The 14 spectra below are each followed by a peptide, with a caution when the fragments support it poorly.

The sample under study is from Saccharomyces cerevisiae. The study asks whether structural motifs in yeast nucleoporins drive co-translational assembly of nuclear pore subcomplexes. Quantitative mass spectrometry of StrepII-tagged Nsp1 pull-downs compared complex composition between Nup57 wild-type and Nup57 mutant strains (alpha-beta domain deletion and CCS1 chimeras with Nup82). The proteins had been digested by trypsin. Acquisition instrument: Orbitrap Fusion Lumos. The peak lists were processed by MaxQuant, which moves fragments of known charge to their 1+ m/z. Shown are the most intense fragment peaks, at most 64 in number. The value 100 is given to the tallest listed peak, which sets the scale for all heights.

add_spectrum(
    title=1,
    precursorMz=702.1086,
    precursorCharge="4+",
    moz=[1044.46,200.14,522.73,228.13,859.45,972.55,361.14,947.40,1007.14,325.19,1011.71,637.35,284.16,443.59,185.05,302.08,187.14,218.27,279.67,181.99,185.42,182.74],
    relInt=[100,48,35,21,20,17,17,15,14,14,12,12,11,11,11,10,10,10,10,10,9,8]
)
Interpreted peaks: y(9) at 947.40, y(10) at 1044.46, y(10)²⁺ at 522.73, b(2) at 228.13, a(2) at 200.14
Peptide: NISTILESTLAYLQTIPDDANNEAAK (60%) / another sequence or form (40%)
Observed mass: 2804.405 Da

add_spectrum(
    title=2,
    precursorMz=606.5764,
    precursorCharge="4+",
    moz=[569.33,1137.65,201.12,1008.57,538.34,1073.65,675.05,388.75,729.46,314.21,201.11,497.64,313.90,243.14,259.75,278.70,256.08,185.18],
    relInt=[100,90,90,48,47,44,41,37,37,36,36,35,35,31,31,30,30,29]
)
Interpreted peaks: y(4) at 538.34, y(9) at 1137.65, y(9)²⁺ at 569.33, b(2) at 201.12, b(3) at 314.21, y(9)-CH4SO at 1073.65, int(LE) at 243.14
Peptide: SILVTMLEGNPMPELLM[+15.9949]HIIR (60%) / another sequence or form (40%)
Observed mass: 2422.276 Da

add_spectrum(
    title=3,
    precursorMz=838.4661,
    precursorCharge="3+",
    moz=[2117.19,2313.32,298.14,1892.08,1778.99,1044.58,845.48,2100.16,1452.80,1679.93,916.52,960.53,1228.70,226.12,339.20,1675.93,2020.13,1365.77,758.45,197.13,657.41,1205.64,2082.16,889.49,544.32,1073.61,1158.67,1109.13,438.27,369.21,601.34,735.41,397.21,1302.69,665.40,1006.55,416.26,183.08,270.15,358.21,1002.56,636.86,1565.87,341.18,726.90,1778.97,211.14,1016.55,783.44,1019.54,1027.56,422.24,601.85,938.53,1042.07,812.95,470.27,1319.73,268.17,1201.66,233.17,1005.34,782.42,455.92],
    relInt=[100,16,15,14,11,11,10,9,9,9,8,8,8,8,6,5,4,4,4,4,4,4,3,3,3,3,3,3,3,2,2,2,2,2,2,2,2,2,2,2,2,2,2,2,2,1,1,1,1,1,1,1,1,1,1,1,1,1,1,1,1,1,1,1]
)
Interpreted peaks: y(3) at 416.26, y(4) at 544.32, y(5) at 657.41, y(6) at 758.45, y(7) at 845.48, y(8) at 916.52, y(9) at 1044.58, y(11) at 1228.70, y(12) at 1365.77, y(13) at 1452.80, y(13)²⁺ at 726.90, y(14) at 1565.87, y(14)²⁺ at 783.44, y(15) at 1679.93, y(16) at 1778.99, y(17) at 1892.08, y(18) at 2020.13, y(19) at 2117.19, y(21) at 2313.32, b(3) at 298.14, b(4) at 397.21, b(7) at 735.41, y(9)-NH3 at 1027.56, y(19)-NH3 at 2100.16, b(2)-H2O at 183.08, a(3) at 270.15, a(4) at 369.21, int(PV) at 197.13, int(PQ) at 226.12, int(APV) at 268.17, int(PQL) at 339.20, int(PVPQ) at 422.24, int(VPQL) at 438.27, int(PQLVNI) at 665.40
Peptide: [+42.0106]-SAPVPQLVNISHALQASTIQQIR (99%)
Molecular formula: C110H185N33O34 | Bonds covered: 18 of 22 | Protein's organism: Saccharomyces cerevisiae | Observed mass: 2512.376 Da

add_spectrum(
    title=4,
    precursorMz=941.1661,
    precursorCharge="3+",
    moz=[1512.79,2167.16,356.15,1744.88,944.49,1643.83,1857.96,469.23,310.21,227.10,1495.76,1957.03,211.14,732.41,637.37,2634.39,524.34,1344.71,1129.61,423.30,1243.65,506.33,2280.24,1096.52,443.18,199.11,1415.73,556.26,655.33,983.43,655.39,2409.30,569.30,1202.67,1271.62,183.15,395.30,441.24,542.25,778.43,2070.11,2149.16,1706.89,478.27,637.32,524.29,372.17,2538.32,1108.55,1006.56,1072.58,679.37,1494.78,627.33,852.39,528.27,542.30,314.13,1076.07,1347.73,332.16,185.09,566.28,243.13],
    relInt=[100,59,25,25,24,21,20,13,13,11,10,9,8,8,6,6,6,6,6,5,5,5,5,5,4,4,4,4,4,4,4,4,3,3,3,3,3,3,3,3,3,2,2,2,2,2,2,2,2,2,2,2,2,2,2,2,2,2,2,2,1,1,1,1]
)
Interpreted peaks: y(6) at 732.41, y(8) at 944.49, y(9) at 1072.58, y(10) at 1129.61, y(11) at 1243.65, y(13) at 1415.73, y(14) at 1512.79, y(15) at 1643.83, y(16) at 1744.88, y(17) at 1857.96, y(18) at 1957.03, y(19) at 2070.11, y(20) at 2167.16, y(21) at 2280.24, y(22) at 2409.30, y(23) at 2538.32, b(5) at 542.25, b(6) at 655.33, y(14)-H2O at 1494.78, y(14)-NH3 at 1495.76, y(20)-H2O at 2149.16, b(6)-H2O at 637.32, a(6) at 627.33, int(LP-CO) at 183.15, int(SP) at 185.09, int(PE-CO) at 199.11, int(LP) at 211.14, int(PE) at 227.10, int(EL) at 243.13, int(PLV) at 310.21, int(SPE) at 314.13, int(PEE) at 356.15, int(LPLV) at 423.30, int(SPEE) at 443.18, int(PEEL) at 469.23, int(PLVIT) at 524.34, int(PEELP) at 566.28, int(PATNGK) at 569.30, int(PLVITM) at 655.39, int(PEELPL) at 679.37
Peptide: VSPEELPLVITMPATNGKPDMAILER (99%)
Molecular formula: C124H209N31O39S2 | Bonds covered: 16 of 25 | Protein's organism: Saccharomyces cerevisiae | Observed mass: 2820.476 Da

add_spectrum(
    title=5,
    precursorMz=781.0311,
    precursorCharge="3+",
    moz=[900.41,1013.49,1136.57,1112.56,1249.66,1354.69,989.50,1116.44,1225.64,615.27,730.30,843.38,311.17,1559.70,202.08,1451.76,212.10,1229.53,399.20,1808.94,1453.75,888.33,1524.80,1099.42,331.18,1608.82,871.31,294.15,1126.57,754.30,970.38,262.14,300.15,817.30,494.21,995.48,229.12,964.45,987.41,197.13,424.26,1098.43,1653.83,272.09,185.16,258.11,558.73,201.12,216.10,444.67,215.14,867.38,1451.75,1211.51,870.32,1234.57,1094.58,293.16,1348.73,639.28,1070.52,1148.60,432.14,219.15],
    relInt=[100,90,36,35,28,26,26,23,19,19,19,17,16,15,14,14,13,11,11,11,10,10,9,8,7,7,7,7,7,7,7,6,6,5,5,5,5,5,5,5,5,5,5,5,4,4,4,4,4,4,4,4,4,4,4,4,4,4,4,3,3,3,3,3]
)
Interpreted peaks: y(2) at 262.14, y(3) at 399.20, y(5) at 615.27, y(6) at 730.30, y(7) at 843.38, y(8) at 900.41, y(9) at 1013.49, y(10) at 1112.56, y(11) at 1225.64, y(12) at 1354.69, y(13) at 1453.75, y(14) at 1524.80, y(15) at 1653.83, b(2) at 202.08, b(4) at 432.14, b(7) at 817.30, b(8) at 888.33, b(9) at 987.41, b(10) at 1116.44, b(11) at 1229.53, y(9)-H2O at 995.48, b(8)-H2O at 870.32, b(8)-NH3 at 871.31, b(9)-NH3 at 970.38, b(10)-H2O at 1098.43, b(10)-NH3 at 1099.42, b(11)-H2O at 1211.51, int(VE-CO) at 201.12, int(VE) at 229.12, int(QE) at 258.11
Peptide: NSDDQQEAVELVIGLDSEHDK (99%)
Molecular formula: C96H153N27O41 | Bonds covered: 15 of 20 | Protein's organism: Saccharomyces cerevisiae | Observed mass: 2340.071 Da

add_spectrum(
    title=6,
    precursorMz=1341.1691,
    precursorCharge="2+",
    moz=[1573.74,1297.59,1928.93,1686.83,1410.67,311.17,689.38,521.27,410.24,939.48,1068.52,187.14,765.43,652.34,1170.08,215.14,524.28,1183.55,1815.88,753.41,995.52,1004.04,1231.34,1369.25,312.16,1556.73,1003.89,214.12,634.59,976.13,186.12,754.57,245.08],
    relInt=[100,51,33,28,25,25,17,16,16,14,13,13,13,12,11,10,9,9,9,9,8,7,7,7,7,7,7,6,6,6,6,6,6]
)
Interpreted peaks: y(6) at 689.38, y(8) at 939.48, y(9) at 1068.52, y(10) at 1183.55, y(11) at 1297.59, y(12) at 1410.67, y(13) at 1573.74, y(14) at 1686.83, y(16) at 1928.93, b(2) at 215.14, b(7) at 753.41, b(9) at 995.52, a(2) at 187.14, int(VN-CO) at 186.12, int(VN) at 214.12, int(PVN) at 311.17, int(PVNV) at 410.24, int(PVNVN) at 524.28, int(PVNVNQ) at 652.34
Peptide: TIEPVNVNQIYINDESYTNDVLK (90%)
Molecular formula: C118H185N29O42 | Bonds covered: 10 of 22 | Protein's organism: Saccharomyces cerevisiae | Observed mass: 2680.324 Da

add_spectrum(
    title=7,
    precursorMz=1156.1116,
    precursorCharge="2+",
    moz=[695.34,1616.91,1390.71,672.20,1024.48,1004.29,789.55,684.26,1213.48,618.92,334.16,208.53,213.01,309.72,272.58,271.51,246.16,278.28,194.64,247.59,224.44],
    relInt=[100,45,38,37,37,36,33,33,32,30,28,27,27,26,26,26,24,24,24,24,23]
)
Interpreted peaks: y(12) at 1390.71, y(14) at 1616.91, b(6) at 695.34
Peptide: [-17.0265]-QNLENILLAYTSHEIETLVK (60%) / another sequence or form (40%)
Observed mass: 2310.209 Da

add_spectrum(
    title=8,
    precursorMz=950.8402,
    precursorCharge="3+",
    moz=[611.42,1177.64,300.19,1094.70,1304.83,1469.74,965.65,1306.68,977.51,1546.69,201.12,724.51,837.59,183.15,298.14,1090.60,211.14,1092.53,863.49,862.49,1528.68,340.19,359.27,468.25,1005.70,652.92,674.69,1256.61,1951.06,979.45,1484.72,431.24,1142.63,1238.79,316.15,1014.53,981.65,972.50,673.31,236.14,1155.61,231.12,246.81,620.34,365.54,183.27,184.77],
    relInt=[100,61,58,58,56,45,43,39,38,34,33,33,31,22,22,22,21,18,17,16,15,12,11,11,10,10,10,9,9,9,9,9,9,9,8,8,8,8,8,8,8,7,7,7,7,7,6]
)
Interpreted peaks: y(5) at 611.42, y(6) at 724.51, y(7) at 837.59, y(8) at 965.65, y(9) at 1094.70, y(11) at 1304.83, y(11)²⁺ at 652.92, b(3) at 316.15, b(9) at 979.45, b(10) at 1092.53, b(14) at 1546.69, b(3)-H2O at 298.14, b(14)-H2O at 1528.68, int(PL-CO) at 183.15, int(SL) at 201.12, int(PL) at 211.14, int(SLV) at 300.19, int(PLE) at 340.19, int(PLEQ) at 468.25
Peptide: DSLVSNPHEIYGSM[+15.9949]PLEQLIPIILR (90%)
Molecular formula: C128H208N32O39S | Bonds covered: 9 of 24 | Protein's organism: Saccharomyces cerevisiae | Observed mass: 2849.499 Da

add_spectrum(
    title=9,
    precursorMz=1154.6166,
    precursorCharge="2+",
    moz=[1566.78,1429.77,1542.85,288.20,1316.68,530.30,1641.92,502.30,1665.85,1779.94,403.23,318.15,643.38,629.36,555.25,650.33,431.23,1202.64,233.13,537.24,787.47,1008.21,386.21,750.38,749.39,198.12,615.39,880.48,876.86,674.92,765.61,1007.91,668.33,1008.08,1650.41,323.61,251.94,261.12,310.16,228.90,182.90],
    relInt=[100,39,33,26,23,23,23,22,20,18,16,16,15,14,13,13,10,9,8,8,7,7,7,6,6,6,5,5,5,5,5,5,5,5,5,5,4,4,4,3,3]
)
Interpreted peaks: y(6) at 668.33, y(14) at 1566.78, y(15) at 1665.85, b(3) at 318.15, b(4) at 431.23, b(5) at 530.30, b(6) at 643.38, a(4) at 403.23, a(5) at 502.30, a(6) at 615.39
Peptide: GPYLVIVPLSTLSNWSSEFAK (90%)
Molecular formula: C109H166N24O31 | Bonds covered: 6 of 20 | Protein's organism: Saccharomyces cerevisiae | Observed mass: 2307.219 Da

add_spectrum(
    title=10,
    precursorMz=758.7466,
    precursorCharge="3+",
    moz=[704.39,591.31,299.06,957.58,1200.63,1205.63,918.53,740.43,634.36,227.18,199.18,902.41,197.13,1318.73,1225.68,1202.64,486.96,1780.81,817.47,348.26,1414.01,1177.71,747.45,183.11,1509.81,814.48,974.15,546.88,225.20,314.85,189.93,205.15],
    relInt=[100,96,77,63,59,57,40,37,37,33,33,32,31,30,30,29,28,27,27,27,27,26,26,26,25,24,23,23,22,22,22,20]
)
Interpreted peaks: y(5) at 591.31, y(6) at 704.39, y(7) at 817.47, y(8) at 918.53, b(2) at 227.18, b(11) at 1225.68, a(2) at 199.18
Peptide: ILESLKPIDDTMTLLTDSLR (90%)
Molecular formula: C99H172N24O34S | Bonds covered: 6 of 19 | Protein's organism: Saccharomyces cerevisiae | Observed mass: 2273.218 Da

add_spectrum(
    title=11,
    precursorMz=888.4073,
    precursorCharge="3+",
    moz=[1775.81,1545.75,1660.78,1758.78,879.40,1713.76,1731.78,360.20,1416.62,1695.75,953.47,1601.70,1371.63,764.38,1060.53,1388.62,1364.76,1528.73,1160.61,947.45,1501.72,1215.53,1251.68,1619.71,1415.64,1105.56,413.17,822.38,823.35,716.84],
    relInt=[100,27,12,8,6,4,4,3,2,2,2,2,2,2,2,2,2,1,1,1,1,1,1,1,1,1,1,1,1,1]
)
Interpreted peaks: y(15) at 1775.81, b(12) at 1416.62, b(21)²⁺ at 1215.53, y(15)-NH3 at 1758.78, y(15)-H2O²⁺ at 879.40
Peptide: M[+15.9949]ENSLPSIENERSSEEQPENISK (60%) / another sequence or form (40%)
Observed mass: 2662.200 Da

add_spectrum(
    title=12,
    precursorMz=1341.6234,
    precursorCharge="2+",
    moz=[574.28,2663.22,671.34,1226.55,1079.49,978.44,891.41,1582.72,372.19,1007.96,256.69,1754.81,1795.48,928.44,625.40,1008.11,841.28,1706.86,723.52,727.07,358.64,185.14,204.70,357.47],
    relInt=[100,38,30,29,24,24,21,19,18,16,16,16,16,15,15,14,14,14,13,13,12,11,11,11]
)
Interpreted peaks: y(5) at 574.28, y(8) at 891.41, y(9) at 978.44, y(10) at 1079.49, y(11) at 1226.55, y(14) at 1582.72, y(16) at 1754.81, b(3) at 372.19, b(6) at 671.34, b(8) at 928.44
Peptide: KQDIADQETAENLFTSSTEPSENK (90%)
Molecular formula: C111H176N30O47 | Bonds covered: 9 of 23 | Protein's organism: Saccharomyces cerevisiae | Observed mass: 2681.232 Da

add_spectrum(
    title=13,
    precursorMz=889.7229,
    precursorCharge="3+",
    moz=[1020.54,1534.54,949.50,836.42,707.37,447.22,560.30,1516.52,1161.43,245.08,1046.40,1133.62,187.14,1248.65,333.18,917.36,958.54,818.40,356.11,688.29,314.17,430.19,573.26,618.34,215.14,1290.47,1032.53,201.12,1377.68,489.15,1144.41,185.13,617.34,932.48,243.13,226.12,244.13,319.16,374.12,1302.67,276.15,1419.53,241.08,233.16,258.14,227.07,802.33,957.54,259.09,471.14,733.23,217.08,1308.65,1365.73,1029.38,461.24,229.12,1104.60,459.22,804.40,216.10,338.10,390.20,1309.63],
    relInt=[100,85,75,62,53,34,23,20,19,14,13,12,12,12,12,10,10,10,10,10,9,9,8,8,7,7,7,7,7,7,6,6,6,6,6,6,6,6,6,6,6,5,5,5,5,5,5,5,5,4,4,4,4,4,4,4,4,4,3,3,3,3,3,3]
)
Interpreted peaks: y(2) at 276.15, y(3) at 333.18, y(4) at 447.22, y(5) at 560.30, y(6) at 707.37, y(7) at 836.42, y(8) at 949.50, y(9) at 1020.54, y(10) at 1133.62, y(11) at 1248.65, y(12) at 1377.68, b(2) at 244.13, b(4) at 459.22, b(5) at 573.26, b(6) at 688.29, b(7) at 802.33, b(8) at 917.36, b(9) at 1046.40, b(10) at 1161.43, b(11) at 1290.47, b(13) at 1534.54, y(2)-H2O at 258.14, y(4)-NH3 at 430.19, y(7)-H2O at 818.40, y(8)-NH3 at 932.48, b(2)-H2O at 226.12, b(9)-NH3 at 1029.38, b(10)-NH3 at 1144.41, b(13)-H2O at 1516.52, int(IA) at 185.13, int(DI-CO) at 201.12, int(LE-CO) at 215.14, int(NT) at 216.10, int(DE-CO) at 217.08, int(DE-H2O) at 227.07, int(DI) at 229.12, int(EE-H2O) at 241.08, int(LE) at 243.13, int(DE) at 245.08, int(EE) at 259.09, int(ALE) at 314.17, int(EDE-H2O) at 356.11, int(EDE) at 374.12, int(LEF) at 390.20, int(ALEF) at 461.24, int(DEDE) at 489.15
Peptide: DKNTNDNDEDEEDIALEFINGEK (99%)
Molecular formula: C109H167N29O49 | Bonds covered: 19 of 22 | Protein's organism: Saccharomyces cerevisiae | Observed mass: 2666.147 Da

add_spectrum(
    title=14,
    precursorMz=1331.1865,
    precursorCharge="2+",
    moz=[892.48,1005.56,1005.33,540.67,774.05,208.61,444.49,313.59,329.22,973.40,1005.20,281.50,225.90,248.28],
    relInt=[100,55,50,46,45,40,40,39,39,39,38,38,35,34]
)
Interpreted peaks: y(8) at 892.48, y(9) at 1005.56
Peptide: DIQEDNSVIPVAFLDIPVFVTDSK (60%) / another sequence or form (40%)
Observed mass: 2660.358 Da